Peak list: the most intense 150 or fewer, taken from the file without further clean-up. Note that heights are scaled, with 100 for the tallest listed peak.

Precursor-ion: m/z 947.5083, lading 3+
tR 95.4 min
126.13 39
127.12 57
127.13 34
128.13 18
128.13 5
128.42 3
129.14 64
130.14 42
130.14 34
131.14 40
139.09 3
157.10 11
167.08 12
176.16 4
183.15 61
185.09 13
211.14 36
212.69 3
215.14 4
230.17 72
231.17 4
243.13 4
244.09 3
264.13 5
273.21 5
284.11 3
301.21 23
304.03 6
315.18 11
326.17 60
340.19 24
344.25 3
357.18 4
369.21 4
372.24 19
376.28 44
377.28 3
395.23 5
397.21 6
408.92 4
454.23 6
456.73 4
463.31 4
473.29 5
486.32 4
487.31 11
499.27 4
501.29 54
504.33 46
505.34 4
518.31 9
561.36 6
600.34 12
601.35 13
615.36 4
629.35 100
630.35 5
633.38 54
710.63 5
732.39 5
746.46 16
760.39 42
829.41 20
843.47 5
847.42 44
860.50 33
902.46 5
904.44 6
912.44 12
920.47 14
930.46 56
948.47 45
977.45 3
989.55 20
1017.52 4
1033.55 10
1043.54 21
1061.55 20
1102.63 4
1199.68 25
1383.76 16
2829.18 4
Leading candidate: [TMT6plex]-AAEQMSTLPIDAPSPLENLEQK[TMT6plex]
Estimated confidence: 0.99
Modifications: a TMT 6/10/11-plex tag on the N-terminus and a TMT 6/10/11-plex tag on K22; Elemental formula: C118[13C]8H208N28[15N]2O41S; Calculated monoisotopic mass: 2839.5043 Da; Precursor error: -0.4 ppm; Share of listed intensity explained: 89%; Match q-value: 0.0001; Source protein: Microtubule-associated protein 4 (Map4, P27546); Order taken from the database: T7-L8, P9-A12, P13-S14
Matched peaks:
y1 376.28
y2 504.33
y3 633.38
y4 746.46
y5 860.50
y6 989.55
y7 1102.63
y8 1199.68
y8(2+) 600.34
y10 1383.76
b1 301.21
b2 372.24
b3 501.29
b4 629.35
b5 760.39
b6 847.42
b8 1061.55
y2-18 486.32
y2-17 487.31
y3-18 615.36
y5-17 843.47
b6-18 829.41
b7-18 930.46
b8-18 1043.54
a1 273.21
a2 344.25
a3 473.29
a4 601.35
a5 732.39
a8 1033.55
internal-PS-28 157.10
internal-PS-18 167.08
internal-LP-28 183.15
internal-PS 185.09
internal-LP 211.14
internal-TL 215.14
internal-LE 243.13
internal-EN 244.09
internal-PID 326.17
internal-PLE 340.19
internal-LEN 357.18
internal-PSPL 395.23
internal-PIDA 397.21
internal-PLEN 454.23
tag ion 230.17
tag reporter 126.13
tag reporter 127.12
tag reporter 127.13
tag reporter 128.13
tag reporter 128.13
tag reporter 129.14
tag reporter 130.14
tag reporter 130.14
tag reporter 131.14
tag ion isotope 231.17
y1 isotope 377.28
y2 isotope 505.34
b4 isotope 630.35

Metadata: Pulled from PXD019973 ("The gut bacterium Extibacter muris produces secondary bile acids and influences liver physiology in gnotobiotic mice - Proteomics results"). The sample was prepared from Mus musculus. Sample details: material: liver. The digest was prepared with trypsin. Instrument: Q Exactive HF.